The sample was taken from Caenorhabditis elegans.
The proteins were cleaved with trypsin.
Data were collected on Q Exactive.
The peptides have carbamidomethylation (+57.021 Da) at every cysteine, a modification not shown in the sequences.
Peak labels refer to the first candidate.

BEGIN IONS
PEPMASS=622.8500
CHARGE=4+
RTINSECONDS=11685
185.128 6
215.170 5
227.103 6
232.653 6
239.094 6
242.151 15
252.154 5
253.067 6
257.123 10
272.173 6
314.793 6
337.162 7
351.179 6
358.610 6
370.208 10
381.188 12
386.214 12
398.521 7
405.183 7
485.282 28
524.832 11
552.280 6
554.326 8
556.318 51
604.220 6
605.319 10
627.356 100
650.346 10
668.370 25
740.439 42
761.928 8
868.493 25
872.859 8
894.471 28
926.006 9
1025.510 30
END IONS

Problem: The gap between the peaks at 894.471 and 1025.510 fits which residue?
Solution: The separation is 131.039, consistent with methionine (M) at residue mass 131.040.

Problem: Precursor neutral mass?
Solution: (m/z − 1.00728) × 4 = 2487.371 Da.

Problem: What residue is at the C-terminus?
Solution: The residue is arginine (R).

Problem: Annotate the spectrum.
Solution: {"y(2)": 272.173, "y(3)": 386.214, "y(4)": 485.282, "y(5)": 556.318, "y(6)": 627.356, "y(7)": 740.439, "y(8)": 868.493, "b(2)": 185.128, "b(5)": 554.326, "b(6)": 668.370, "b(8)": 894.471, "b(9)": 1025.510, "int PE": 227.103, "int IQ": 242.151, "int QQ": 257.123, "int IQQ": 370.208}

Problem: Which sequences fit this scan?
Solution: {"ALIQQNPEMLAAVLQQLAAVNPR": "99%"}

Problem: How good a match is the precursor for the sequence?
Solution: By calculation the m/z is 622.8481, which means an error of +3.1 ppm.

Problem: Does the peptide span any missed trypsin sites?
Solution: It has none.